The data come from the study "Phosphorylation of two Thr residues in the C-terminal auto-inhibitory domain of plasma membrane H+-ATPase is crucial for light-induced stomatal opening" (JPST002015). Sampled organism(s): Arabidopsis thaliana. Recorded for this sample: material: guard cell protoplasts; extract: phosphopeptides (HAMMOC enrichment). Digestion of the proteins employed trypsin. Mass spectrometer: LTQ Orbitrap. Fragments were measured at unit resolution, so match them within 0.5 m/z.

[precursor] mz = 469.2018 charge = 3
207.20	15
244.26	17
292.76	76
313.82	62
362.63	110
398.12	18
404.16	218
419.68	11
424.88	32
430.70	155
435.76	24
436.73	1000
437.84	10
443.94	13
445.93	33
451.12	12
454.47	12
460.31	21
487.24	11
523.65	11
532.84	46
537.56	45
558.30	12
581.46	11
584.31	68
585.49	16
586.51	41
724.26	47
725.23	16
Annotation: 584.31 is y6, 292.76 is y6(2+), 424.88 is y8(2+), 586.51 is y10(2+), 537.56 is y10-H3PO4(2+), 724.26 is b6-H3PO4, 362.63 is b6-H3PO4(2+), 532.84 is b10-H3PO4(2+), 436.73 is precursor-H3PO4(3+), 585.49 is y6 13C, 725.23 is b6-H3PO4 13C
Assignment: SFRS(ph)PS(ph)PSGVPK
Match confidence: 75%
Other possibilities: S(ph)FRSPS(ph)PSGVPK [15%]; S(ph)FRS(ph)PSPSGVPK [10%]
These differ only in where the modification sits.
From protein: Peptidyl-prolyl cis-trans isomerase CYP63 (CYP63, Q9LY75)
Species: Arabidopsis thaliana